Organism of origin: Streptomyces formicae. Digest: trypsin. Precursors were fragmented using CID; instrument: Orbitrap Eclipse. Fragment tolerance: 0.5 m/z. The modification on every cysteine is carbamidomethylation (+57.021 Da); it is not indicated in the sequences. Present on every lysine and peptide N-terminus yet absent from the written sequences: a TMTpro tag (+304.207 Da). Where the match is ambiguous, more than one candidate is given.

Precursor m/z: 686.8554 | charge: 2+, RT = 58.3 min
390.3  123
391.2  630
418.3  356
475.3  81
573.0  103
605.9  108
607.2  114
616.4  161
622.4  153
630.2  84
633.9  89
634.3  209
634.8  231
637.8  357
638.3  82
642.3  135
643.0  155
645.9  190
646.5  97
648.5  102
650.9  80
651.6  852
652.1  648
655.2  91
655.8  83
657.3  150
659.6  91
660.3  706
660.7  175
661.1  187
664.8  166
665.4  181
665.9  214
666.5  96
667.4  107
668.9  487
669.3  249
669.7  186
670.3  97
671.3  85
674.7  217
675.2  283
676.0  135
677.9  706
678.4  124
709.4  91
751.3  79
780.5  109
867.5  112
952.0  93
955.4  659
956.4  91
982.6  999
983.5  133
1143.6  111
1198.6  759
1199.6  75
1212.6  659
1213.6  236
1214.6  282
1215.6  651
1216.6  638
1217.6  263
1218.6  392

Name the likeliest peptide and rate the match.
IGFSASDTDR
ID confidence: 99%
Alternative assignments: none

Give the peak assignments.
982.6 b7, 1198.6 b9, 677.9 p-H2O^2+, 955.4 y9, 391.2 y3, 418.3 b1, 622.4 b3, 983.5 b7 iso1, 390.3 a1, 867.5 b6, 780.5 b5, 956.4 y9 iso1, 709.4 b4, 475.3 b2, 751.3 y7, 1199.6 b9 iso1

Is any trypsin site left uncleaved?
No.

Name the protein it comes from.
Siderophore synthetase component, ligase (KY5_5929, A0A291QHF0), residues 188 to 197.